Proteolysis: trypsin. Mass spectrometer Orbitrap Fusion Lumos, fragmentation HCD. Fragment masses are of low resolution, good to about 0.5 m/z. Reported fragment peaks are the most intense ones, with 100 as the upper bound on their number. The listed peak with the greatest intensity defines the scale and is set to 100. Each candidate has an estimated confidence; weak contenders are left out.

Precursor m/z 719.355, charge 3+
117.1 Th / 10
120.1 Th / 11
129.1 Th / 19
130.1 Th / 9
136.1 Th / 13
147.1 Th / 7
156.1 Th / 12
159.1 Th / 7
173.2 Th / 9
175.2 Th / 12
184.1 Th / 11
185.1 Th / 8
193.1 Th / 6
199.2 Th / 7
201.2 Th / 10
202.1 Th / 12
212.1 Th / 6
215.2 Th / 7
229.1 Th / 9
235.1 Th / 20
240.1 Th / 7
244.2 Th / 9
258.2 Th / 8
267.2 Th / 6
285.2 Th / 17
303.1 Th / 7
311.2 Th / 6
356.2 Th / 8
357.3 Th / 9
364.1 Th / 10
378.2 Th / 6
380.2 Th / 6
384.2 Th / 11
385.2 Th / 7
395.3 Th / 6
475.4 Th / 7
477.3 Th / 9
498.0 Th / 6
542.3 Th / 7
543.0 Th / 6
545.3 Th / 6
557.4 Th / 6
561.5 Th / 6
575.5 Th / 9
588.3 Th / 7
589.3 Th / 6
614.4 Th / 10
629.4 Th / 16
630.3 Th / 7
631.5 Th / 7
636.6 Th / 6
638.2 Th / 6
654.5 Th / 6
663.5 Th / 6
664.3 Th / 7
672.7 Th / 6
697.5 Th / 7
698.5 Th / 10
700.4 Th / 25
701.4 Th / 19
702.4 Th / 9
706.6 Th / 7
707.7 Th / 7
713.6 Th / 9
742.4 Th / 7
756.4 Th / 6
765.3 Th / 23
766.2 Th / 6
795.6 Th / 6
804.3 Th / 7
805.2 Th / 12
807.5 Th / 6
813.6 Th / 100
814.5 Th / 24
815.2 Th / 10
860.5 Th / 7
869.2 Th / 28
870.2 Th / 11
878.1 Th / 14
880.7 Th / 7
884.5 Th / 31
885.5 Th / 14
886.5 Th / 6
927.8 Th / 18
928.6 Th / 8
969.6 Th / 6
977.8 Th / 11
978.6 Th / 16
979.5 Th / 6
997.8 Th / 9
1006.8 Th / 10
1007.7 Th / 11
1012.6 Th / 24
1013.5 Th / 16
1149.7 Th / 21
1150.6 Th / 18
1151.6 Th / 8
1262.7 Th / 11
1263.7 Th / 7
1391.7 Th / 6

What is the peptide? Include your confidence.
(+57.02)-SGTVEPHELHQALASFGYR, probability 0.85

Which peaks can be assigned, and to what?
* 813.6 = y14 2+
* 884.5 = y8
* 700.4 = y6
* 1012.6 = y9
* 765.3 = y13 2+ or b7
* 1149.7 = y10
* 927.8 = y16 2+
* 1150.6 = y10 isotope
* 285.2 = b3-H2O
* 629.4 = y5
* 1013.5 = y9 isotope
* 885.5 = y8 isotope
* 878.1 = y15 2+
* 136.1 = immonium Y
* 202.1 = b2
* 175.2 = y1
* 384.2 = y10 3+ or b4-H2O
* 1262.7 = y11
* 120.1 = immonium F
* 184.1 = b2-H2O
* 117.1 = a1
* 1006.8 = y18 2+
* 713.6 = p-H2O 3+
* 575.5 = y10 2+
* 303.1 = b3
* 542.3 = y4
* 1263.7 = y11 isotope
* 630.3 = y5 isotope
* 1391.7 = y12
* 395.3 = y3

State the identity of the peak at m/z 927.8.
m/z 927.8 is assigned as y16 2+, that is, the last 16 residues (VEPHELHQALASFGYR), charge 2+.

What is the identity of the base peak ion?
Peak m/z 813.6 -> y14 2+: the last 14 residues (PHELHQALASFGYR), charge 2+.

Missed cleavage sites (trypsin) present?
Missed cleavages: none.